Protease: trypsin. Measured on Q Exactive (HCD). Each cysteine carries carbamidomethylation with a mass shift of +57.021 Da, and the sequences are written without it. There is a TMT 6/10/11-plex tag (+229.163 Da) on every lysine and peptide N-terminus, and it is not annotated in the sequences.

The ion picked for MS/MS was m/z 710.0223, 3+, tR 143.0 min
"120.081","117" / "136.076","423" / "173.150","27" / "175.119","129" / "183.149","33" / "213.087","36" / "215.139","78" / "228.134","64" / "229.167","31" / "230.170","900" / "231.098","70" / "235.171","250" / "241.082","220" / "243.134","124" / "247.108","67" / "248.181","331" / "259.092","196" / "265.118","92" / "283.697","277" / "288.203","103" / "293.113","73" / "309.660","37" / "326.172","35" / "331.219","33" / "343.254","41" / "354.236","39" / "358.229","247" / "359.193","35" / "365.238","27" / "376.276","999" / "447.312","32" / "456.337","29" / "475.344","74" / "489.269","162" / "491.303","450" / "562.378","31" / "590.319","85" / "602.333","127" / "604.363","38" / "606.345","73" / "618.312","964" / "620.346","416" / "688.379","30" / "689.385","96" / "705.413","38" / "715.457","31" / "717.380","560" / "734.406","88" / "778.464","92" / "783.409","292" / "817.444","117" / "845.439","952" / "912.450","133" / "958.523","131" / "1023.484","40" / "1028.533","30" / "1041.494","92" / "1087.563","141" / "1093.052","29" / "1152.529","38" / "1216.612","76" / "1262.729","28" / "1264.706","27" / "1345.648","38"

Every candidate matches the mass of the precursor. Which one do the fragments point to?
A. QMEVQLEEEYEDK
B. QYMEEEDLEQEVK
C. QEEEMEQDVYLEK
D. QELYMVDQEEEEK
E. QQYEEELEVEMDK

The answer is A, QMEVQLEEEYEDK. Totals of matched b and y ions: 15 for A, 3 for B, 2 for C, 2 for D and 3 for E.

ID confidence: 99%
Annotation:
| m/z | ion |
|---|---|
| 136.076 | imm. Y |
| 215.139 | int. LE-CO |
| 228.134 | int. VQ |
| 230.170 | tag ion |
| 231.098 | int. EE-CO |
| 241.082 | int. EE-H2O |
| 243.134 | int. LE |
| 259.092 | int. EE |
| 265.118 | int. EY-CO |
| 293.113 | int. EY |
| 358.229 | b1+ |
| 376.276 | y1+ |
| 489.269 | b2+ |
| 491.303 | y2+ |
| 590.319 | a3+ |
| 602.333 | y3-H2O+ |
| 618.312 | b3+ |
| 620.346 | y3+ |
| 689.385 | a4+ |
| 717.380 | b4+ |
| 783.409 | y4+ |
| 817.444 | a5+ |
| 845.439 | b5+ |
| 912.450 | y5+ |
| 958.523 | b6+ |
| 1023.484 | y6-H2O+ |
| 1041.494 | y6+ |
| 1087.563 | b7+ |
| 1152.529 | y7-H2O+ |
| 1216.612 | b8+ |
| 1345.648 | b9+ |